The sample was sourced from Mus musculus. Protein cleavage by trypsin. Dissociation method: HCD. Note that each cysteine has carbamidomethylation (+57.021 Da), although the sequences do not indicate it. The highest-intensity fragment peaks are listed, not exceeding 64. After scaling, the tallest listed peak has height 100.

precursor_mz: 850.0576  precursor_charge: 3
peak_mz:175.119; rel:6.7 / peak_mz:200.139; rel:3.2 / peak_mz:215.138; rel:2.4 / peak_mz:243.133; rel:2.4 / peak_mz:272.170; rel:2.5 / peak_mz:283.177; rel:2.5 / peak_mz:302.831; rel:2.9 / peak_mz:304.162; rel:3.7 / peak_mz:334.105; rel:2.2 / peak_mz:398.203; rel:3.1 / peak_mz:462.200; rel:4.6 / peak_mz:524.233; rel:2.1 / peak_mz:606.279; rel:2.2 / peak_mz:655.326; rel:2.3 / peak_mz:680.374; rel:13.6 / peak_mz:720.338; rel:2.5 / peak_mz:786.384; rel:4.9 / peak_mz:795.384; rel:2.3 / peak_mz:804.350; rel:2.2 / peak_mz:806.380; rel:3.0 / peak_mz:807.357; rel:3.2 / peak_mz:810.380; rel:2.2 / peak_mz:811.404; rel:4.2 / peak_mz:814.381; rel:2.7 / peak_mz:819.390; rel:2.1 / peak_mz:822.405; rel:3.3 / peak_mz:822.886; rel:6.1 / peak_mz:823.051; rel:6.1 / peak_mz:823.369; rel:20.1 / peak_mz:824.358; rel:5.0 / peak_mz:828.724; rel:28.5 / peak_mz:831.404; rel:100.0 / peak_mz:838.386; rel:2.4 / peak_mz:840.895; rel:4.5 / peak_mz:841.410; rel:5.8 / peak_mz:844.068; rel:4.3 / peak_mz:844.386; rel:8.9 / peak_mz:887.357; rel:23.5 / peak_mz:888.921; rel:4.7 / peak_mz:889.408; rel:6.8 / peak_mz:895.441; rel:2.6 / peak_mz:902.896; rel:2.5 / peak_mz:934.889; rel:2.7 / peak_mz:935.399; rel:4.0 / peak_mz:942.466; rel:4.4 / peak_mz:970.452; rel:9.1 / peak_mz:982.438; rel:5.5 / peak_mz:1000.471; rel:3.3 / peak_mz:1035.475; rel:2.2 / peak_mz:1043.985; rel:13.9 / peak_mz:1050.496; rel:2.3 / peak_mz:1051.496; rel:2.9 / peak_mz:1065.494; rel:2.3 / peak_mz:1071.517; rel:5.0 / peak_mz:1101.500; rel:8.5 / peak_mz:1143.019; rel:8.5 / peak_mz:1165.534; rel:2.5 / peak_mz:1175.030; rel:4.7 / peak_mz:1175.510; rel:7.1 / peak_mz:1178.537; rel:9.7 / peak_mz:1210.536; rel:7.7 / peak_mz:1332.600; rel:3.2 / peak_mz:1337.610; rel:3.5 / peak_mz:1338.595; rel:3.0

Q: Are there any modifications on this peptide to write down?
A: Reportable modification: yes; oxidation on M3.

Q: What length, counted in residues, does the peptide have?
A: Residue count: 21.

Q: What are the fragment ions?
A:
175.119 → y(1) +R
680.374 → y(6)
398.203 → y(7)(2+) +D
942.466 → y(8) +F
1071.517 → y(9) +E
1337.610 → y(11) +HE
831.404 → y(14)(2+) +PAR
888.921 → y(15)(2+) +D
970.452 → y(16)(2+) +Y
1043.985 → y(17)(2+) +F
1101.500 → y(18)(2+) +D
1175.030 → y(19)(2+) +M(ox)
1210.536 → y(20)(2+) +A
807.357 → y(20)(3+)
200.139 → b(2) +KA
462.200 → b(4) +M(ox)D
887.357 → b(7) +FYD
606.279 → b(10)(2+) +PAR
934.889 → b(15)(2+)
822.405 → y(14)-H2O(2+)
822.886 → y(14)-NH3(2+)
1035.475 → y(17)-NH3(2+)
1143.019 → y(19)-CH4SO(2+)
283.177 → b(3)-CH4SO
1178.537 → b(20)-H2O(2+)
828.724 → precursor-CH4SO(3+)
844.386 → precursor-NH3(3+)
334.105 → internal AM(ox)D
720.338 → internal PARHEE

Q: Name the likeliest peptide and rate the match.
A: KAM(ox)DFYDPARHEEFDFISGTR
Probability: 99%